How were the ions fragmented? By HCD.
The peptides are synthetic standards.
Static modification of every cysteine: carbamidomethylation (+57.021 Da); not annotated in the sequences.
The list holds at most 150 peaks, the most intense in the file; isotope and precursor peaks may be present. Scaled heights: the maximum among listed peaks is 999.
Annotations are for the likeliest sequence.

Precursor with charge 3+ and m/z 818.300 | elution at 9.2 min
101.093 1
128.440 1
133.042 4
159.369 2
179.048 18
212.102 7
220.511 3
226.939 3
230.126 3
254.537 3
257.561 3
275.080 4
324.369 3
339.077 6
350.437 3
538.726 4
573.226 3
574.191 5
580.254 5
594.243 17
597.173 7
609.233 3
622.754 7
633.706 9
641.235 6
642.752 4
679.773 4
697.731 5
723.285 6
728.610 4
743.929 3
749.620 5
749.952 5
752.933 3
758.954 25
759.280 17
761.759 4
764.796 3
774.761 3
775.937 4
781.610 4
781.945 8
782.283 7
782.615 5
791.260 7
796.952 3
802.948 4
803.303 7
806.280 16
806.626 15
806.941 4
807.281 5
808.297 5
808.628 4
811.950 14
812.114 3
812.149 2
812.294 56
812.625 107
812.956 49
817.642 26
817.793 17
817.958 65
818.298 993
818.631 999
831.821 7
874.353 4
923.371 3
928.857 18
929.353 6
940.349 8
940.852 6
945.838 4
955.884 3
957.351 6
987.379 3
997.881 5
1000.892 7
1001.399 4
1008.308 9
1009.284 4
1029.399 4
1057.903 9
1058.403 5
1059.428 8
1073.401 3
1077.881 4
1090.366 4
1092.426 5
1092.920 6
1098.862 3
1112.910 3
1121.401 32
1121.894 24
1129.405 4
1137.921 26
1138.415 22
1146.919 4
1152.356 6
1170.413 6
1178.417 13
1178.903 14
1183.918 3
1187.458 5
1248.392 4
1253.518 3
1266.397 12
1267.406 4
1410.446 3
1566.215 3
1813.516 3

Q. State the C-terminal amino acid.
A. The residue is cysteine (C).

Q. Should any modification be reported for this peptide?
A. The answer is no.

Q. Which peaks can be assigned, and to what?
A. 179.048 y1, 339.077 y2, 597.173 y6, 791.260 y8, 1008.308 y10, 1152.356 y12, 1266.397 y14, 633.706 y14^2+, 697.731 y15^2+, 761.759 y16^2+, 940.349 y20^2+, 997.881 y21^2+, 1077.881 y22^2+, 1121.401 y23^2+, 1178.417 y24^2+, 212.102 b2, 574.191 b5, 874.353 b8, 1059.428 b10, 594.243 b11^2+, 622.754 b12^2+, 679.773 b14^2+, 723.285 b15^2+, 831.821 b17^2+, 928.857 b19^2+, 957.351 b20^2+, 1000.892 b21^2+, 1029.399 b22^2+, 1057.903 b23^2+, 1137.921 b24^2+, 1248.392 y14-H2O, 642.752 b13-NH3^2+, 1129.405 b24-NH3^2+, 812.294 parent-H2O^3+, 812.625 parent-NH3^3+, 818.298 parent^3+, 275.080 internal-GCG, 133.042 C(cam) immonium, 812.956 parent-NH3^3+ isotope, 818.631 parent^3+ isotope, 929.353 b19^2+ isotope, 940.852 y20^2+ isotope, 1001.399 b21^2+ isotope, 1058.403 b23^2+ isotope, 1121.894 y23^2+ isotope, 1138.415 b24^2+ isotope, 1267.406 y14 isotope

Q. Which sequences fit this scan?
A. PNSCDRGSGQQGGGSGCGHGSGGCC - near certain

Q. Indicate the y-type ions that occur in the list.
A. y1, y2, y6, y8, y10, y12, y14, y15, y16, y20, y21, y22, y23 and y24.

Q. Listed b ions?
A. b2, b5, b8, b10, b11, b12, b14, b15, b17, b19, b20, b21, b22, b23 and b24.

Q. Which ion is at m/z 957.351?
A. m/z 957.351 is b20^2+: the first 20 residues (PNSCDRGSGQQGGGSGCGHG), charge 2+.